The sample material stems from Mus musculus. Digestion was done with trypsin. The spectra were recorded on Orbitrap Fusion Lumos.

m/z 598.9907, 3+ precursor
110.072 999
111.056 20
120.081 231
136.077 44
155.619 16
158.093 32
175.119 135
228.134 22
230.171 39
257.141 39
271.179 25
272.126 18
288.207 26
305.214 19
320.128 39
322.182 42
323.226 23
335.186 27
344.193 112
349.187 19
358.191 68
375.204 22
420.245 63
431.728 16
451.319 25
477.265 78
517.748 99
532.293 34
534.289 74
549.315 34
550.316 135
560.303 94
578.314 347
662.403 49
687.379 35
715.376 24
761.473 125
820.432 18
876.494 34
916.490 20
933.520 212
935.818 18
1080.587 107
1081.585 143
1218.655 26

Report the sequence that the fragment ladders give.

The precursor, m/z 598.9907 with charge state 3+, has neutral mass 1793.950 Da.

y series read C-terminus first; origin at water plus a proton (19.018):
y1 175.119: +156.101 = R
y2 288.207: +113.088 = L/I
y4 549.315: +261.108 = a gap, perhaps F + N
y5 662.403: +113.088 = L/I
y6 761.473: +99.070 = V
y7 876.494: +115.021 = D
y8 933.520: +57.026 = G
y9 1080.587: +147.067 = F
From the final y ion to the whole peptide (MH+): 714.37 = a gap of unknown composition

Here is the b series, read from the N-terminus and starting from a proton (1.007):
b1 420.245: +419.238 = D with the terminal +304.21
b2 477.265: +57.020 = G
b3 578.314: +101.049 = T
b4 715.376: +137.062 = H

Reading, N- to C-terminus: (tmtpro)-DGTHFGDVL{261.108}LR (unresolved stretches are given as masses). L stands for leucine or isoleucine, which have the same mass.

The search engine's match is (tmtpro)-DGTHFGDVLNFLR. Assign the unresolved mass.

NF accounts for the 261.108 gap (calc. 261.111).
Its calculated mass is 1793.939 Da, and the precursor gives 1793.950.

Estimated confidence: 99%
Fragment ions: 110.072 = imm H, 578.314 = b3, 120.081 = imm F, 933.520 = y8, 1081.585 = y9 M+1, 175.119 = y1, 550.316 = a3, 761.473 = y6, 1080.587 = y9, 517.748 = b7++, 560.303 = b3-H2O, 477.265 = b2, 358.191 = b4++, 420.245 = b1, 662.403 = y5, 320.128 = int. FGD, 687.379 = a4, 549.315 = y4, 532.293 = y4-NH3, 876.494 = y7, 158.093 = y1-NH3, 288.207 = y2, 271.179 = y2-NH3, 715.376 = b4, 375.204 = int. LNF, 228.134 = int. LN, 916.490 = y8-NH3, 305.214 = whole tag, 349.187 = b4-H2O++, 272.126 = int. GDV, 431.728 = b5++